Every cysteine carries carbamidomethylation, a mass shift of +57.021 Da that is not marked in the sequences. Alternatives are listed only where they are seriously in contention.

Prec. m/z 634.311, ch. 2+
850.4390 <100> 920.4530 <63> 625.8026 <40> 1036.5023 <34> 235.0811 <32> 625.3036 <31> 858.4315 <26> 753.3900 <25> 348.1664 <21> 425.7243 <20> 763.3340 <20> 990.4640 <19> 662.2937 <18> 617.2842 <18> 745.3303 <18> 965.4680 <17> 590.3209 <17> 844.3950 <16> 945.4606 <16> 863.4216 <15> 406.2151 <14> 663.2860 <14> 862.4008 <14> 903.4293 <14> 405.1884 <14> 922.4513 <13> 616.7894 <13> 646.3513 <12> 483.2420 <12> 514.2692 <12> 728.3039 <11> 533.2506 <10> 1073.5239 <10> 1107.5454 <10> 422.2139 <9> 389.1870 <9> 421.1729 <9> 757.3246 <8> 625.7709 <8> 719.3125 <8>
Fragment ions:
406.2151,y3
863.4216,y7
920.4530,y8
235.0811,b2
348.1664,b3
405.1884,b4
533.2506,b5
662.2937,b6
763.3340,b7
862.4008,b8
990.4640,b9
389.1870,y3-17
903.4293,y8-17
745.3303,b7-18
844.3950,b8-18
625.3036,parent-18^2+
625.8026,parent-17^2+
Ranked matches:
* N(-17.03)HLGQETVQMK 70%
Neutral mass: 1266.607 Da

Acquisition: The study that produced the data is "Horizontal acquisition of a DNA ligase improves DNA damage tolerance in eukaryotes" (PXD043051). The sample was obtained from Adineta vaga. Sample details: material: whole animal soluble protein extract. Proteins were proteolysed with trypsin. Instrument for these spectra: timsTOF Pro.